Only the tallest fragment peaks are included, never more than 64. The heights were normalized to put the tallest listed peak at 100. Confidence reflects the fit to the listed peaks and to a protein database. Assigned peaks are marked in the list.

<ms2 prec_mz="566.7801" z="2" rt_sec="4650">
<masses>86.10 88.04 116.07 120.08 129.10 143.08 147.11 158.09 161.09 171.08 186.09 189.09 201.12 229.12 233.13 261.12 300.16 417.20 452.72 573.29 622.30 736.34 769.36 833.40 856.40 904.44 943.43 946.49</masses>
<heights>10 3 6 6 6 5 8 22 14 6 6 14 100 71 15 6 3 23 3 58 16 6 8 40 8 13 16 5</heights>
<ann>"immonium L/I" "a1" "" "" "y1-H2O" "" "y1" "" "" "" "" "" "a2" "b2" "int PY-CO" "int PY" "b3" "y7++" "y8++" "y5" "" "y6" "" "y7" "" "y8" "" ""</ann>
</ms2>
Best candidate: DIAPYPEAEK, probability 99%
Formula: C51H77N11O18 | Mass error: +0.7 ppm | Share of listed intensity explained: 73% | Backbone bonds with an ion: 5 of 9 | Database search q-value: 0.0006 | Precursor neutral mass: 1131.546 Da | Residues whose order the peaks leave open: D1-I2, P6-E9
Likely also present: STSSFSC(+57.02)LSR (2+, m/z 566.26): 189.09 -> b2 | 622.30 -> y5 | 769.36 -> y6 | 856.40 -> y7 | 943.43 -> y8

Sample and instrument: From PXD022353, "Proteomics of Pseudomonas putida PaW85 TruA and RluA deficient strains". The origin of the sample is Pseudomonas putida KT2440. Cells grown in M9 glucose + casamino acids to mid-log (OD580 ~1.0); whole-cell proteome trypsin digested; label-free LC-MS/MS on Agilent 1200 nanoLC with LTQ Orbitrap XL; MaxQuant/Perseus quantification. The sample: strain: PaW85 (KT2440 isogenic); material: whole cells; genotype: rluA deletion; medium: M9 glucose + casamino acids; time: mid-log phase. Digestion: trypsin. The experiment used LTQ Orbitrap XL as its mass spectrometer.